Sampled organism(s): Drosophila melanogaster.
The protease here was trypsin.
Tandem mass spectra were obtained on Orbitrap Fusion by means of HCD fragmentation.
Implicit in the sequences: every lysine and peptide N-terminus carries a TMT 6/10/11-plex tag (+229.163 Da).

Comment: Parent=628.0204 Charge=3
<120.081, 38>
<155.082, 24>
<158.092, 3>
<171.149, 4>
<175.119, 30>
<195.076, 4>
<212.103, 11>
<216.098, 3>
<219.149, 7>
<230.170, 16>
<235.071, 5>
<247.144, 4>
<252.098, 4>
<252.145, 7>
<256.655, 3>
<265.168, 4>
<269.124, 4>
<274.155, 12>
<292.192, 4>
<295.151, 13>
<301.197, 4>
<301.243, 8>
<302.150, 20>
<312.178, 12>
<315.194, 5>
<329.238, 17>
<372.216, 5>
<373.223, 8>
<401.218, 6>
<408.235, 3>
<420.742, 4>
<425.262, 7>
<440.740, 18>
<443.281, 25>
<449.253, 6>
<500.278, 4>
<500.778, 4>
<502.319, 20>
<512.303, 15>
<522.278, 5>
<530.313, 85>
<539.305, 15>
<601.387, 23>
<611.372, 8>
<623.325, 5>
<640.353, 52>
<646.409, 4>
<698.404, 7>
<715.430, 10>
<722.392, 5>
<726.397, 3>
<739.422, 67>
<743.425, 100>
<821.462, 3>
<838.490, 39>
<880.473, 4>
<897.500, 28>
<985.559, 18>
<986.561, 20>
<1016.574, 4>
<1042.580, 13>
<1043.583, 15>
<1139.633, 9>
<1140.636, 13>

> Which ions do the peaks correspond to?
y1 +R	175.119
y2 +H	312.178
y3 +I	425.262
y4 +N	539.305
y5 +T	640.353
y6 +V	739.422
y7 +V	838.490
y8 +F	985.559
y9 +G	1042.580
y10 +P	1139.633
b1 +V	329.238
b2 +N	443.281
b3 +S	530.313
b5 +VN	743.425
b7 +PG	897.500
y1-17	158.092
y2-17	295.151
y3-17	408.235
y4-17	522.278
y5-17	623.325
y6-17	722.392
y7-17	821.462
b3-18	512.303
b4-18	611.372
b5-17	726.397
b7-17	880.473
a1	301.243
a3	502.319
a5	715.430
internal PG	155.082
internal NP	212.103
internal TN	216.098
internal FV-28	219.149
internal FV	247.144
internal NPG	269.124
internal PGF	302.150
internal PGFV	401.218
imm(F)	120.081
tag ion	230.170
y8 isotope	986.561
y9 isotope	1043.583

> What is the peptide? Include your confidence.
{"VNSVNPGFVVTNIHR": 0.99}

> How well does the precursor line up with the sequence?
Calculated m/z 628.0214 implies an error of -1.6 ppm.

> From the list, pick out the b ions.
b1, b2, b3, b5 and b7.

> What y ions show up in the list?
y1, y2, y3, y4, y5, y6, y7, y8, y9 and y10.

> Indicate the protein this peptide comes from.
RH05486p (CG3699, Q5BII6), residues 178 to 192; the same sequence is also encoded elsewhere (other genes: 1).